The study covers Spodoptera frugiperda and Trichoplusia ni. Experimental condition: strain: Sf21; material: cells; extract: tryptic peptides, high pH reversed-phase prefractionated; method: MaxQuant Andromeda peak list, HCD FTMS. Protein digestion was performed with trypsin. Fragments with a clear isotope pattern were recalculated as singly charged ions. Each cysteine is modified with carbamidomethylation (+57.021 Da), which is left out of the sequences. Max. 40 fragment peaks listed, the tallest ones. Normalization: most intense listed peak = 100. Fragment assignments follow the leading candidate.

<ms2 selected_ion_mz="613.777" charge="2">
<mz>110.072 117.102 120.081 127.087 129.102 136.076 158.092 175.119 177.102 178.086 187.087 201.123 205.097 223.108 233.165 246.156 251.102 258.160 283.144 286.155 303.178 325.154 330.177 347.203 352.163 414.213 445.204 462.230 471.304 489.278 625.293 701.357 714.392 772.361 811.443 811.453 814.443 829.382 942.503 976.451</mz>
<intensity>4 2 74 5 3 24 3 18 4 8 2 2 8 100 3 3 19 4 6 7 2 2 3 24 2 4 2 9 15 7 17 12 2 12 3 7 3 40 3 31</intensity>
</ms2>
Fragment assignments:
175.119 y(1) +R
246.156 y(2) +A
347.203 y(3) +T
462.230 y(4) +D
625.293 y(5) +Y
772.361 y(6) +F
829.382 y(7) +G
976.451 y(8) +F
251.102 b(2) +SY
158.092 y(1)-NH3
330.177 y(3)-NH3
445.204 y(4)-NH3
223.108 a(2)
177.102 internal FG-CO
205.097 internal FG
352.163 internal FGF
120.081 immonium F
136.076 immonium Y
Assignment: SYFGFYDTAR [99%]
PTMs: none
Monoisotopic mass: 1225.5404 Da
Intensity explained: 79%
Order taken from the database: S1-Y2